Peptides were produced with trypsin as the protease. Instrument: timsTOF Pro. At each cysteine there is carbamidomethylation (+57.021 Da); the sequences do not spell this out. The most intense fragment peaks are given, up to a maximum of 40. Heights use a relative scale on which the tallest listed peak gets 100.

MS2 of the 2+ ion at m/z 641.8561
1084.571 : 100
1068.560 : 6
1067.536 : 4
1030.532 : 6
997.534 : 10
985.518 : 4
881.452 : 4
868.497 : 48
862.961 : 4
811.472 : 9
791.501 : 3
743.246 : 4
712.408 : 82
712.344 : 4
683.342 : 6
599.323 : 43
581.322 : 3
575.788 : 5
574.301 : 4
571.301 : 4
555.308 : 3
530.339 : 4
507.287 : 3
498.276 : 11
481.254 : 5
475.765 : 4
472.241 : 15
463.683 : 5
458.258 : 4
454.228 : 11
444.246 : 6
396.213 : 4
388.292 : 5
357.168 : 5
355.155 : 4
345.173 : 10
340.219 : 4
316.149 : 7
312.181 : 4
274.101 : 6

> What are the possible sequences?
{"VVSEGVLTSVHR": "confident"}

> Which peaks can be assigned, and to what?
1084.571 is y10+ | 712.408 is y6+ | 868.497 is y8+ | 599.323 is y5+ | 472.241 is b5+ | 454.228 is b5-H2O+ | 498.276 is y4+ | 997.534 is y9+ | 811.472 is y7+ | 316.149 is int. VSE | 274.101 is int. SEG | 444.246 is a5+ | 481.254 is y4-NH3+ | 1067.536 is y10-NH3+ | 312.181 is y2+ | 571.301 is b6+ | 581.322 is y5-H2O+

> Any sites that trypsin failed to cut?
No missed sites.

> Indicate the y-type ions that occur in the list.
y2, y4, y5, y6, y7, y8, y9 and y10.

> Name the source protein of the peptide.
Complement C3-H2 (Q9YIA8, Cyprinus carpio), residues 922 to 933.